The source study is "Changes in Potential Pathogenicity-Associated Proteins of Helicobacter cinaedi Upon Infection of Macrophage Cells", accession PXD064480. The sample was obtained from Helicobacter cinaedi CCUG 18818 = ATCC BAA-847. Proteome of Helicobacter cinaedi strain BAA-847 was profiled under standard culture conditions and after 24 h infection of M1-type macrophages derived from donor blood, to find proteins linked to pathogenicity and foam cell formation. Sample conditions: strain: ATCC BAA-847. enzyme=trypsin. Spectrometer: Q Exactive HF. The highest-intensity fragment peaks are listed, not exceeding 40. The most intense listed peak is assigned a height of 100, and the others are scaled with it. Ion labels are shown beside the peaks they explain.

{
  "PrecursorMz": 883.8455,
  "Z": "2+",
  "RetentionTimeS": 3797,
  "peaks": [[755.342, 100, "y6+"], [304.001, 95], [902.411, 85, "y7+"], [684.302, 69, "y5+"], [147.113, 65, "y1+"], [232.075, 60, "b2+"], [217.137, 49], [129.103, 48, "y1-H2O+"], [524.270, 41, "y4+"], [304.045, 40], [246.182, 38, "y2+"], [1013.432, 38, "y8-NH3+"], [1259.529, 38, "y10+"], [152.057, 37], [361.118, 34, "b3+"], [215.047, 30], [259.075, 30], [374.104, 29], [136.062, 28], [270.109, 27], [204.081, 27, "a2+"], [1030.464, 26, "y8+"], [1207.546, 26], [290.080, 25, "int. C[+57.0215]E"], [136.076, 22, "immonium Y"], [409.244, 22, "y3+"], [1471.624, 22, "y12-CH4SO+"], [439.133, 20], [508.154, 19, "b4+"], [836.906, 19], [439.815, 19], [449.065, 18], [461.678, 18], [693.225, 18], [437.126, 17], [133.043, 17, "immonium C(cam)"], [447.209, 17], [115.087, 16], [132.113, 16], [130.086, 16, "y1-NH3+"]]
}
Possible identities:
* AC[+57.0215]EM[+15.9949]DNQFAC[+57.0215]DYVK	secure, 99%
PTMs: carbamidomethylation on C2, oxidation on M4 and carbamidomethylation on C10
Calculated mass: 1765.6746 Da
Precursor mass error: +1.0 ppm
Backbone bonds with an ion: 11 of 13
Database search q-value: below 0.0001
Neutral mass: 1765.676 Da
Residues the ladder does not order: A1-C2, D5-N6